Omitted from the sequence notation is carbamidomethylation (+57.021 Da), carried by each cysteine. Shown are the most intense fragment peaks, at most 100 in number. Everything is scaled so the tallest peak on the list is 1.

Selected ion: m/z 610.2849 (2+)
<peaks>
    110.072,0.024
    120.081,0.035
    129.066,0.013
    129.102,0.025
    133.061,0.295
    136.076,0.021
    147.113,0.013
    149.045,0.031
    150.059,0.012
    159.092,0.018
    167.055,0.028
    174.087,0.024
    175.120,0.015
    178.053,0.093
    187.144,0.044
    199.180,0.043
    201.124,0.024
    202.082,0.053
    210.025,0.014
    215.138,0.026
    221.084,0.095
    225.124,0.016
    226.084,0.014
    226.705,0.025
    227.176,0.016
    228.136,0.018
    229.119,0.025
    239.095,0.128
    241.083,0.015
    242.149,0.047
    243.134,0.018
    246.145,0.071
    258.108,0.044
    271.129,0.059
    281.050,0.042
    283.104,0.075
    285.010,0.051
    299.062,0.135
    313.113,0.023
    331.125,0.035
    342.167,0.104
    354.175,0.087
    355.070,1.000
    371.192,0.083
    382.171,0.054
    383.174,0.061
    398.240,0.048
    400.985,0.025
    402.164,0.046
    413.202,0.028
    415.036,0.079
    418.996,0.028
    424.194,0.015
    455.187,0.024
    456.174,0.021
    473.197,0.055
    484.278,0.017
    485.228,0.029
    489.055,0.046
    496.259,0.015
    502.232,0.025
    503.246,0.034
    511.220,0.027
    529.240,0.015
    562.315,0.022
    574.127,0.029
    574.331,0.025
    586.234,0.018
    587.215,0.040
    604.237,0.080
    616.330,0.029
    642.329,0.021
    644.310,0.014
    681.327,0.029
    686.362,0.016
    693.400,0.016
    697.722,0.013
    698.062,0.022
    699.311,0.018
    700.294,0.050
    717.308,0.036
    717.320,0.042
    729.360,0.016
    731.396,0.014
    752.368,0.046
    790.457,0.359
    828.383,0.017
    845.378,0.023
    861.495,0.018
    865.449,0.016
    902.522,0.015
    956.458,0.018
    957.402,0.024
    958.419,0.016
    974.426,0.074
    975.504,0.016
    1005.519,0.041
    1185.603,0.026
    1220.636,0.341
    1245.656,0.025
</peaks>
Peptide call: NSEAAMLQELN
Match confidence: high
Formula: C49H82N14O20S
Theoretical neutral mass: 1218.5551 Da
Error: +0.2 ppm
Share of listed intensity explained: 23%
From protein: Protein arginine N-methyltransferase 5 (PRMT5, O14744)
Location: 102-112
Organism: Homo sapiens
Neutral mass: 1218.555 Da
Peptide ends: one end was not made by the enzyme
Fragment assignments:
mz,ion
133.06,y1
174.09,a2
202.08,b2
228.14,y2-H2O
229.12,y2-NH3
246.15,y2
313.11,b3-H2O
331.13,b3
371.19,LQE internal
402.16,b4
455.19,b5-H2O
456.17,b5-NH3
473.20,b5
484.28,LQEL internal
502.23,MLQE internal
503.25,y4
586.23,b6-H2O
587.22,b6-NH3
604.24,b6
616.33,y5
699.31,b7-H2O
700.29,b7-NH3
717.32,b7
729.36,y6-H2O
845.38,b8
957.40,b9-NH3
974.43,b9

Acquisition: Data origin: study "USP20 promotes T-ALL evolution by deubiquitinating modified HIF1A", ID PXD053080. organism=Homo sapiens. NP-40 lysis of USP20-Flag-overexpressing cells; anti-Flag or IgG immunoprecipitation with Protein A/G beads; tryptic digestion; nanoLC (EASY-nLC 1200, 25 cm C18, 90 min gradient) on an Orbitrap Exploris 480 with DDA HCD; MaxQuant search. Experimental condition: material: cell lysate immunoprecipitate; genotype: USP20-Flag overexpression; treatment: control IgG pull-down. Digest: trypsin. Spectra from Orbitrap Exploris 480. Fragment m/z values are singly charged equivalents where a charge could be assigned, and as recorded otherwise.